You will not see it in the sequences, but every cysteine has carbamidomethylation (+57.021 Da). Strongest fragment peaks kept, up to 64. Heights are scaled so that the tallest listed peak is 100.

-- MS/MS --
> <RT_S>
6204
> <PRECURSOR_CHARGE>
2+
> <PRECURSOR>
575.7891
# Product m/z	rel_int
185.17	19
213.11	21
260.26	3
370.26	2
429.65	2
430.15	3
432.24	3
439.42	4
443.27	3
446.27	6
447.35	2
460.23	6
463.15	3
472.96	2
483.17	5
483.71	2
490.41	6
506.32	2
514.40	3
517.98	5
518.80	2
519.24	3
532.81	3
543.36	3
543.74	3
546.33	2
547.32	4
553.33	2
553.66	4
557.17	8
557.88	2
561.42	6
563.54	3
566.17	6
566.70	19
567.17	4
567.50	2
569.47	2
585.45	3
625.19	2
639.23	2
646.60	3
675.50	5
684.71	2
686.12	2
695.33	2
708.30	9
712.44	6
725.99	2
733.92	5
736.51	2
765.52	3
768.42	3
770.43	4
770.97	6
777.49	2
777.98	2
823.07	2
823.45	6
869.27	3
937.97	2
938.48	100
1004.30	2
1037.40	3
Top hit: LVDDFDWLK (0.99)
Mods: none
Molecular formula: C55H79N11O16
Theoretical neutral mass: 1149.5706 Da
Error: -6.1 ppm
Species: Prymnesium parvum
Observed mass: 1149.564 Da
Residues whose order the peaks leave open: L1-V2, L8-K9
Fragment ions: y(2) (260.26) | y(3) (446.27) | y(4) (561.42) | y(5) (708.30) | y(6) (823.45) | y(7) (938.48) | b(2) (213.11) | b(4) (443.27) | y(4)-H2O (543.36) | a(2) (185.17) | prec-H2O(2+) (566.70) | y(3) M+1 (447.35)

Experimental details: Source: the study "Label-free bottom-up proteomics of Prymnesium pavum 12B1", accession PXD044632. Organism of origin: Prymnesium parvum. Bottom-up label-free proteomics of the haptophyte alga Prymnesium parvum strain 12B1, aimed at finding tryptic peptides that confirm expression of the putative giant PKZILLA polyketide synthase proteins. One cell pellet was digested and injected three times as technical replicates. The sample: strain: 12B1; material: lyophilized cell pellet; extract: tryptic peptides (urea/SDS lysate). Peptides were generated by digestion with trypsin. Run on Orbitrap Fusion, fragmented with CID. Fragment masses are of low resolution, good to about 0.5 m/z.